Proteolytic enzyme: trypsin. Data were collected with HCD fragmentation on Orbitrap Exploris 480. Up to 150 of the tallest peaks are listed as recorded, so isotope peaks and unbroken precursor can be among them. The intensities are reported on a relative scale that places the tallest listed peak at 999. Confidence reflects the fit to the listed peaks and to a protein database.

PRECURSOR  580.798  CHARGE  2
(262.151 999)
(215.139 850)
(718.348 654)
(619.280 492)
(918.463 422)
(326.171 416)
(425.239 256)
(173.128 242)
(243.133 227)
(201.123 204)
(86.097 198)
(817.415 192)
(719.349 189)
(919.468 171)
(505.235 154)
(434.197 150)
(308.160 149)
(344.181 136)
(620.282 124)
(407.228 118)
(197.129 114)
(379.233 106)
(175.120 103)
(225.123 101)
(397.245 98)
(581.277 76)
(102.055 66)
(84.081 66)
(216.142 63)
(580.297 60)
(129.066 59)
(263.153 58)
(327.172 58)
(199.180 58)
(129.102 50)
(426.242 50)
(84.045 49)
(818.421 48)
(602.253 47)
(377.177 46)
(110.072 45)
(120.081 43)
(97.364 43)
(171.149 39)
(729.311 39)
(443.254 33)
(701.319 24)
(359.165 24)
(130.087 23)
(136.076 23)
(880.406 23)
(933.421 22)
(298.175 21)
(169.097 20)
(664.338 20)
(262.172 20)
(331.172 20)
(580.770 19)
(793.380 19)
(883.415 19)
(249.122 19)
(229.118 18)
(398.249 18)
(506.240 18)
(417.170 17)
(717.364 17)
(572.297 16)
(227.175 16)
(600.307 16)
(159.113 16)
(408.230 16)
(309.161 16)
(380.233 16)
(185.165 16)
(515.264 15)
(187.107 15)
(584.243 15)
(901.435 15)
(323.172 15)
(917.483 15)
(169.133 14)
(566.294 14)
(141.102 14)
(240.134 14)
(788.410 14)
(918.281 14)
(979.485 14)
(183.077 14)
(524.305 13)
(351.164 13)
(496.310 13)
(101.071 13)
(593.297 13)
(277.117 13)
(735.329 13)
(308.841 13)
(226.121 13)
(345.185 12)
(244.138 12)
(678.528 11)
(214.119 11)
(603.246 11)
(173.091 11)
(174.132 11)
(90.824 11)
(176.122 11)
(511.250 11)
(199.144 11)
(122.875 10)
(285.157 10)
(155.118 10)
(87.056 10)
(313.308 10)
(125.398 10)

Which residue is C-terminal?
Arginine [R].

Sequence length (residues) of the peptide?
A total of 11 residues.

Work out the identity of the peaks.
175.120 y1 +R, 262.151 y2 +S, 377.177 y3 +N[Deamidated], 434.197 y4 +G, 505.235 y5 +A, 619.280 y6 +N, 718.348 y7 +V, 817.415 y8 +V, 918.463 y9 +T, 243.133 b2 +EI, 344.181 b3 +T, 443.254 b4 +V, 244.138 y2-H2O, 359.165 y3-H2O, 417.170 y4-NH3, 602.253 y6-NH3, 701.319 y7-NH3, 351.164 y7-NH3 2+, 901.435 y9-NH3, 225.123 b2-H2O, 326.171 b3-H2O, 425.239 b4-H2O, 524.305 b5-H2O, 102.055 a1, 215.139 a2, 101.071 internal AG-CO, 129.066 internal AG, 171.149 internal VV-CO, 173.128 internal TV-CO, 199.144 internal VV, 201.123 internal TV, 214.119 internal VN, 285.157 internal VNA, 84.045 E-H2O immonium, 86.097 L/I immonium, 87.056 N immonium, 174.132 internal TV-CO iso1, 176.122 y1 iso1, 216.142 a2 iso1, 263.153 y2 iso1, 327.172 b3-H2O iso1, 345.185 b3 iso1, 426.242 b4-H2O iso1, 506.240 y5 iso1, 620.282 y6 iso1, 719.349 y7 iso1, 818.421 y8 iso1, 919.468 y9 iso1

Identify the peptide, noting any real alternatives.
{"EITVVNAGN[Deamidated]SR": 0.99}